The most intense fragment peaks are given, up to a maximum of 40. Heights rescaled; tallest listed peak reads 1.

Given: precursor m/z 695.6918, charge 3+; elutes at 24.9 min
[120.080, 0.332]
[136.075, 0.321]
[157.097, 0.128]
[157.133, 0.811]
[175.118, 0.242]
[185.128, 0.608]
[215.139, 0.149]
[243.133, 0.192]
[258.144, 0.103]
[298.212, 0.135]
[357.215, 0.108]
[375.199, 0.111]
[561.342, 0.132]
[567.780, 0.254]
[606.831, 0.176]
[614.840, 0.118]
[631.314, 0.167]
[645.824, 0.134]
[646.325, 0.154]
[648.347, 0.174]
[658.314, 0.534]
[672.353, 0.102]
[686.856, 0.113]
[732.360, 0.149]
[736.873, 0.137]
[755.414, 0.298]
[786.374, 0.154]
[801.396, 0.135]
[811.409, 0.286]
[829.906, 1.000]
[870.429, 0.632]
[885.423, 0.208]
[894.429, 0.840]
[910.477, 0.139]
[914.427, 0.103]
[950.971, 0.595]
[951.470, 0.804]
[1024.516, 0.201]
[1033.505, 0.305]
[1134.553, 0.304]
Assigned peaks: 157.133 = a2; 175.118 = y1; 185.128 = b2; 215.139 = int(LT); 243.133 = int(LE); 298.212 = b3; 614.840 = y11^2; 631.314 = y6; 672.353 = y12^2; 732.360 = y7; 736.873 = y13^2; 801.396 = y14^2; 829.906 = y15^2; 870.429 = b16-NH3^2; 885.423 = y16-H2O^2; 894.429 = y16^2; 950.971 = y17^2; 951.470 = y17^2+i
Proposed peptide: ALLEGEEDRLNLTSQSPGR 99%
Modified residues: none | Intensity explained: 61% | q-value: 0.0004 | Measured neutral mass: 2084.054 Da | Order taken from the database: A1-L2, R9-L12, S14-G18

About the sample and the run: Digestion enzyme: trypsin. MS2 spectra: HCD, acquired on Orbitrap Exploris 480.